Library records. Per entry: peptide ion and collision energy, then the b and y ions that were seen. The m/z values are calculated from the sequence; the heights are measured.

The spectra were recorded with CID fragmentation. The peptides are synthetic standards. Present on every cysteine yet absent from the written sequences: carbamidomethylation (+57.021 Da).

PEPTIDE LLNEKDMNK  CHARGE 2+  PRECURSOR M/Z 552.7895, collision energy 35
[227.175,28] "b2"
[261.156,8] "y2"
[357.195,2] "b6 2+"
[382.684,1] "y6 2+"
[392.196,18] "y3"
[422.715,1] "b7 2+"
[439.705,31] "y7 2+"
[470.261,4] "b4"
[479.737,4] "b8 2+"
[496.247,49] "y8 2+"
[507.223,22] "y4"
[598.356,12] "b5"
[635.318,2] "y5"
[713.383,16] "b6"
[764.361,2] "y6"
[844.423,12] "b7"
[878.404,100] "y7"
[958.466,11] "b8"
[991.488,5] "y8"

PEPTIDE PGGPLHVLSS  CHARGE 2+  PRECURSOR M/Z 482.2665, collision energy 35
[155.081,3] "b2"
[193.082,20] "y2"
[212.103,4] "b3"
[271.650,2] "y5 2+"
[280.153,25] "b6 2+"
[306.166,11] "y3"
[329.687,72] "b7 2+"
[376.719,2] "y7 2+"
[386.229,74] "b8 2+"
[405.234,15] "y4"
[422.240,28] "b5"
[429.745,100] "b9 2+"
[433.740,5] "y9 2+"
[542.293,26] "y5"
[559.299,55] "b6"
[658.367,55] "b7"
[752.430,7] "y7"
[771.451,48] "b8"
[809.452,8] "y8"
[858.483,8] "b9"
[866.473,9] "y9"

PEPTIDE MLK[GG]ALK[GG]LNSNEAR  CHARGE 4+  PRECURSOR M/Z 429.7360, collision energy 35
[175.119,3] "y1"
[244.138,13] "b3 2+"
[245.132,20] "b2"
[246.156,25] "y2"
[279.657,16] "b4 2+"
[288.640,8] "y5 2+"
[336.199,34] "b5 2+"
[342.876,9] "b7 3+"
[345.662,7] "y6 2+"
[349.184,5] "y8 3+"
[375.199,34] "y3"
[380.890,12] "b8 3+"
[386.879,16] "y9 3+"
[402.204,54] "y7 2+"
[409.901,5] "b9 3+"
[410.558,43] "y10 3+"
[447.915,12] "b10 3+"
[457.268,31] "b6 2+"
[487.270,8] "b3"
[489.242,9] "y4"
[491.271,83] "y11 3+"
[513.810,19] "b7 2+"
[514.608,27] "b12 3+"
[523.273,100] "y8 2+"
[528.965,47] "y12 3+"
[558.307,14] "b4"
[570.832,6] "b8 2+"
[576.274,8] "y5"
[579.815,37] "y9 2+"
[614.348,7] "b9 2+"
[615.333,18] "y10 2+"
[671.391,10] "b5"
[690.317,4] "y6"
[803.401,1] "y7"

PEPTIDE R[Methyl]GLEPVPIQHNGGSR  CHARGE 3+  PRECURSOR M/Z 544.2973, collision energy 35
[228.146,1] "b2"
[245.622,2] "y5 2+"
[284.166,5] "b5 2+"
[314.152,6] "y6 2+"
[333.700,3] "b6 2+"
[341.230,2] "b3"
[376.194,7] "y4"
[378.181,3] "y7 2+"
[382.227,7] "b7 2+"
[434.723,7] "y8 2+"
[438.769,2] "b8 2+"
[470.272,26] "b4"
[483.249,100] "y9 2+"
[490.237,19] "y5"
[502.798,5] "b9 2+"
[532.783,6] "y10 2+"
[567.325,9] "b5"
[571.327,8] "b10 2+"
[581.310,6] "y11 2+"
[627.296,28] "y6"
[628.349,16] "b11 2+"
[656.860,2] "b12 2+"
[666.393,83] "b6"
[685.370,2] "b13 2+"
[702.373,3] "y13 2+"
[728.886,2] "b14 2+"
[730.884,3] "y14 2+"
[755.354,23] "y7"
[763.446,1] "b7"
[868.438,6] "y8"
[876.530,10] "b8"
[965.491,19] "y9"
[1004.589,7] "b9"

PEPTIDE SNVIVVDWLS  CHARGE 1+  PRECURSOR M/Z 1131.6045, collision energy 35
[513.303,3] "b5"
[612.372,7] "b6"
[619.309,2] "y5"
[718.377,1] "y6"
[727.398,5] "b7"
[913.478,38] "b8"
[1026.562,100] "b9"